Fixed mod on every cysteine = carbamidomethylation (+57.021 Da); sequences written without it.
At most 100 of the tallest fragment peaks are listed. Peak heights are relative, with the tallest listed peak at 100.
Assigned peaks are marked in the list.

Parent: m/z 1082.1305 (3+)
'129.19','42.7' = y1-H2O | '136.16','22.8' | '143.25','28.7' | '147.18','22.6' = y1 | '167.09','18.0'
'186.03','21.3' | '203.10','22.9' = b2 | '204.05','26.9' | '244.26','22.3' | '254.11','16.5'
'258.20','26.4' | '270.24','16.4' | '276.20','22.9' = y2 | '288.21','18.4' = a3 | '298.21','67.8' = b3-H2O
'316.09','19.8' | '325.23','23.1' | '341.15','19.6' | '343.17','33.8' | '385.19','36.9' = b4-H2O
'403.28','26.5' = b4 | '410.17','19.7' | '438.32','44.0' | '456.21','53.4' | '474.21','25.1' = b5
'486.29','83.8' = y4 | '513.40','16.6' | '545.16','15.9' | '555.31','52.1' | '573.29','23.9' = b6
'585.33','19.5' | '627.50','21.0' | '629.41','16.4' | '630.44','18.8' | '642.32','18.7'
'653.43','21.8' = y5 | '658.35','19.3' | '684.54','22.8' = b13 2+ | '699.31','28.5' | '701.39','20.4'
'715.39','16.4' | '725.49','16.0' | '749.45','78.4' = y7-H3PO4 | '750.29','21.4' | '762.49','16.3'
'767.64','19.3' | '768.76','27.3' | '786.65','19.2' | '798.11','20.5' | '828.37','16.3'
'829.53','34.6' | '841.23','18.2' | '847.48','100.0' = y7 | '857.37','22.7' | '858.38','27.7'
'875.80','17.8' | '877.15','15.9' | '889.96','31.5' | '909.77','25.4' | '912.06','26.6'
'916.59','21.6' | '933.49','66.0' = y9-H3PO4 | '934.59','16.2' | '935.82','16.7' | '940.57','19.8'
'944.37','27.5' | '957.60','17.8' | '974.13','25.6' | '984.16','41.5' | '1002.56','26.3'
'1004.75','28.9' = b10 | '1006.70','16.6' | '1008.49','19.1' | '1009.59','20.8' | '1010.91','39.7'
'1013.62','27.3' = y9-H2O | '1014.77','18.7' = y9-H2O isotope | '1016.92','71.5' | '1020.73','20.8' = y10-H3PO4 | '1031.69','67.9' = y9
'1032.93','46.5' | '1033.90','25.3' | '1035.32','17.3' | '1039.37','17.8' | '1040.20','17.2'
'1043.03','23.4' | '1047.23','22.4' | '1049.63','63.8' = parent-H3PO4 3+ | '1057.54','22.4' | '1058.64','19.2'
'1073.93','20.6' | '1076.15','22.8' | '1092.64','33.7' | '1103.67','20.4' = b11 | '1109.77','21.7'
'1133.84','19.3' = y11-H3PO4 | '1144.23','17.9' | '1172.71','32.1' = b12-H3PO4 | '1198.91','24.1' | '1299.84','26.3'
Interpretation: DSISAVSSEKVS[Phospho]PS[Phospho]KSPS[Phospho]LSPSPPS[Phospho]PLEK
Match probability: 0.40
Also possible: DSISAVSSEKVSPS[Phospho]KS[Phospho]PS[Phospho]LSPSPPS[Phospho]PLEK (confidence 0.25); DSISAVSSEKVSPS[Phospho]KSPS[Phospho]LS[Phospho]PSPPS[Phospho]PLEK (confidence 0.10); DSISAVS[Phospho]SEKVSPS[Phospho]KSPS[Phospho]LSPSPPS[Phospho]PLEK (confidence 0.10)
These differ only in where the modification sits.
Source protein: Microtubule-associated protein 1B (MAP1B, P46821)
Residues: 1241-1269
Species: Homo sapiens
Measured neutral mass: 3243.370 Da

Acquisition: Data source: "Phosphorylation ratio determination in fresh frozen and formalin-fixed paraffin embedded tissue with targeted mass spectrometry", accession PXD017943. Sample from Homo sapiens. Sample conditions: material: fresh frozen brain tissue; clinical group: glioblastoma multiforme. These spectra were measured on Orbitrap Fusion Lumos. Expect fragment mass errors of up to 0.5 m/z.